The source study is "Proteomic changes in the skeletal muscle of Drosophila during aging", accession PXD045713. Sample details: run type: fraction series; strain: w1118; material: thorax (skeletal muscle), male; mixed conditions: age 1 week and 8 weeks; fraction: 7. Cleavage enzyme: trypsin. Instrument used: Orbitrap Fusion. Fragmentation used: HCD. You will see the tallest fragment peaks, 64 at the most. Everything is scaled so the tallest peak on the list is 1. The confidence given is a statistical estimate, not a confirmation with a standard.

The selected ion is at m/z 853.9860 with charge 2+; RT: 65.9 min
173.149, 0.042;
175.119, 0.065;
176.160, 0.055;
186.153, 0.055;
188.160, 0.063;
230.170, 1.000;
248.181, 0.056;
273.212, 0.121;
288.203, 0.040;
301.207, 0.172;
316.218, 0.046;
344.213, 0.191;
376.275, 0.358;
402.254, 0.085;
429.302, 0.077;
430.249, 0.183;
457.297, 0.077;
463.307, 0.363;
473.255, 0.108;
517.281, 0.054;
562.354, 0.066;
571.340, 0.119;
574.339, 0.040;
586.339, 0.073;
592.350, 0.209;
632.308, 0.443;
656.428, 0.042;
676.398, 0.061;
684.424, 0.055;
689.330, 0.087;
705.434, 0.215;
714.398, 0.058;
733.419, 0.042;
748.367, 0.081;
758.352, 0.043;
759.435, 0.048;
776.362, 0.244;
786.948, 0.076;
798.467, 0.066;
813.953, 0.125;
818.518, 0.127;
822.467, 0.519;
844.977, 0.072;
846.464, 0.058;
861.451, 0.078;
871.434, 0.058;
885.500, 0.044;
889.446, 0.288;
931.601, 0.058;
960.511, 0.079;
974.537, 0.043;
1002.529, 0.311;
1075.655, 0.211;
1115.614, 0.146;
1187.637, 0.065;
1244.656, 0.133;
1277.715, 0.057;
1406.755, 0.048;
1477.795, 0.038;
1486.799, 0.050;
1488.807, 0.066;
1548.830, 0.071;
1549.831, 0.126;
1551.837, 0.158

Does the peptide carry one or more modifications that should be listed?
Reportable modification: yes; a TMT 6/10/11-plex tag on the N-terminus and a TMT 6/10/11-plex tag on K12.

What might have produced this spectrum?
1) [+229.1629]-AESDGSLLLESK[+229.1629], confident

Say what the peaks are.
y1 = 376.28, y2 = 463.31, y3 = 592.35, y4 = 705.43, y5 = 818.52, y6 = 931.60, y8 = 1075.66, y10 = 1277.72, y11 = 1406.76, b1 = 301.21, b2 = 430.25, b3 = 517.28, b4 = 632.31, b5 = 689.33, b6 = 776.36, b7 = 889.45, b8 = 1002.53, b9 = 1115.61, b10 = 1244.66, y3-H2O = 574.34, y6-H2O 2+ = 457.30, b6-H2O = 758.35, b7-H2O = 871.43, a1 = 273.21, a2 = 402.25, a6 = 748.37, a7 = 861.45, a8 = 974.54, parent-H2O 2+ = 844.98, cleaved tag = 230.17

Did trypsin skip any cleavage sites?
Missed cleavages: none.

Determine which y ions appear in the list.
y1, y2, y3, y4, y5, y6, y8, y10 and y11.

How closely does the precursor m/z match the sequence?
Calc. m/z 853.9825, error +4.1 ppm.

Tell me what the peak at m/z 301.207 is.
The peak at m/z 301.207 comes from b1, that is, the first residue (A), charge 1+.